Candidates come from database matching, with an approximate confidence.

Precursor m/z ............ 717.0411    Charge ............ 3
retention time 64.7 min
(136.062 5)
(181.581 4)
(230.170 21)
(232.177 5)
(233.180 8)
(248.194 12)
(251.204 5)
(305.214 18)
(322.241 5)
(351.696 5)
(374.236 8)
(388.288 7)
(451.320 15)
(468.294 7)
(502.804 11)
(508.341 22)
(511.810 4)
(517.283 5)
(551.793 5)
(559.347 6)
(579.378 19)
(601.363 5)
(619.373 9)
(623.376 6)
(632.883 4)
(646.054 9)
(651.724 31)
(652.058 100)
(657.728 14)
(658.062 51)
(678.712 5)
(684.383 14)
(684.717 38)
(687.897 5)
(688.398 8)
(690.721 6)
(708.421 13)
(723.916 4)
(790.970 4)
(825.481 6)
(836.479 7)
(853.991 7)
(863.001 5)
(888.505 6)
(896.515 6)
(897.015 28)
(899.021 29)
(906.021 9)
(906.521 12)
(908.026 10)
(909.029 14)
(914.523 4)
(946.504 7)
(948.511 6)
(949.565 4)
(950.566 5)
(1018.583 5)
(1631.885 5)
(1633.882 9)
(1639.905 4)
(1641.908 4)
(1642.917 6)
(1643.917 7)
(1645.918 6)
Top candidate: (+304.21)-S(+79.97)K(+304.21)ES(+79.97)LQEAGK(+304.21) (confidence 99%)
Modifications: a TMTpro tag on the N-terminus, phosphorylation on S1, a TMTpro tag on K2, phosphorylation on S4 and a TMTpro tag on K10 | Monoisotopic mass: 2148.1051 Da | Precursor mass error: -1.7 ppm | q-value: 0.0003 | From protein: Monocarboxylate transporter 1 (Slc16a1, P53986) | Protein positions: 210-219 | Neutral mass: 2148.101 Da
Peak annotations: 305.214: cleaved tag | 451.320: y1 | 468.294: b3-H3PO4²⁺ | 508.341: y2 | 517.283: b3²⁺ | 551.793: b4-H3PO4²⁺ | 579.378: y3 | 684.383: precursor-H3PO4³⁺ | 708.421: y4 | 836.479: y5 | 949.565: y6 | 950.566: y6 iso1 | 1018.583: y7-H3PO4

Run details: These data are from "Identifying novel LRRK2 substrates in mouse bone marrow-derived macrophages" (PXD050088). The specimen is from Mus musculus. Sample conditions: material: bone marrow-derived macrophages. Cleaved with trypsin. The measurements used Orbitrap Eclipse as the mass spectrometer and HCD for fragmentation.